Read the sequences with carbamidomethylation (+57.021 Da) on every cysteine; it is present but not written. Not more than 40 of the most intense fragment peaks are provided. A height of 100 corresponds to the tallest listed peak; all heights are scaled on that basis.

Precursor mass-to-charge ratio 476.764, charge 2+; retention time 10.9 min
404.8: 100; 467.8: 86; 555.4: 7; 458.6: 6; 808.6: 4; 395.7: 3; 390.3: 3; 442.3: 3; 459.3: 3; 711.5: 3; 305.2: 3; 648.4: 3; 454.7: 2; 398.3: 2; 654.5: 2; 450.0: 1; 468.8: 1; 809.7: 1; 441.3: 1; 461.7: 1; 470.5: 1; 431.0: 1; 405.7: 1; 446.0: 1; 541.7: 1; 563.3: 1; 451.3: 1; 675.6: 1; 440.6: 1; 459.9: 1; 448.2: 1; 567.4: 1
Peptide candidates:
1. GSPGVLHGTK, near certain, 99%
PTMs: none; Molecular formula: C41H69N13O13; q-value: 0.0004; Protein match: Tryptophan synthase beta chain (trpB, A6QGS4); Position in protein: 280-289; Residues whose order the peaks leave open: G1-S2, G4-V5, G8-K10
Identified fragments:
y8++: 404.8
precursor-H2O++: 467.8
y5+: 555.4
y8+: 808.6
y4+: 442.3
y7+: 711.5
y3+: 305.2
b7+: 648.4
y8+ M+1: 809.7

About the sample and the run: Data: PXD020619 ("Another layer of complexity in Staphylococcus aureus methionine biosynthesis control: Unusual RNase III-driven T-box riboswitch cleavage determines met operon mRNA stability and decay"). The specimen is from Staphylococcus aureus subsp. aureus str. Newman. The sample: strain: Newman; material: cells; medium: chemically defined medium without methionine; treatment: methionine addition after methionine deprivation; dose: 10 mM methionine; time: 60 min after methionine addition; method: Orbitrap Elite, label-free. Peptides were produced with trypsin as the protease. Fragmented by CID. Expect fragment mass errors of up to 0.5 m/z.